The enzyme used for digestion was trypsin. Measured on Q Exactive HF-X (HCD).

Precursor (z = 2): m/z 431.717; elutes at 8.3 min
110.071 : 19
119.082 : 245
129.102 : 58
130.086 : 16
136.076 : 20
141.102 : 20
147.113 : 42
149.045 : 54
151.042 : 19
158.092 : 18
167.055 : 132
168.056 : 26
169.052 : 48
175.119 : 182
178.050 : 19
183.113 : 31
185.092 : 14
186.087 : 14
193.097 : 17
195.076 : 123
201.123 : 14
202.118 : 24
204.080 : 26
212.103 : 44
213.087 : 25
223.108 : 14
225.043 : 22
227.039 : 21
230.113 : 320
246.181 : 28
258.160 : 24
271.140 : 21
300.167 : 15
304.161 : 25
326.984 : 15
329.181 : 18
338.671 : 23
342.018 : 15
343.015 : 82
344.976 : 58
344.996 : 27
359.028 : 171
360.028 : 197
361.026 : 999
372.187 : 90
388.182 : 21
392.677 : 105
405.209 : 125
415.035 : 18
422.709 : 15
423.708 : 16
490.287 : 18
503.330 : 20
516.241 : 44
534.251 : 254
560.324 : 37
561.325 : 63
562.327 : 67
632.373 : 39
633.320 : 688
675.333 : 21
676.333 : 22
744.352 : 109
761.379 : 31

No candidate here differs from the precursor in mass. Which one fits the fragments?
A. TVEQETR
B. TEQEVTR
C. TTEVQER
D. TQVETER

D
Matched fragment ions of the b and y series: 4 for A, 2 for B, 3 for C and 8 for D.

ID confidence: 99%
Peak assignments: 175.12 [y1]; 304.16 [y2]; 405.21 [y3]; 534.25 [y4]; 633.32 [y5]; 761.38 [y6]; 230.11 [b2]; 329.18 [b3]; 158.09 [y1-NH3]; 388.18 [y3-NH3]; 516.24 [y4-H2O]; 744.35 [y6-NH3]; 372.19 [y6-H2O 2+]; 212.10 [b2-H2O]; 213.09 [b2-NH3]; 202.12 [a2]; 422.71 [parent-H2O 2+]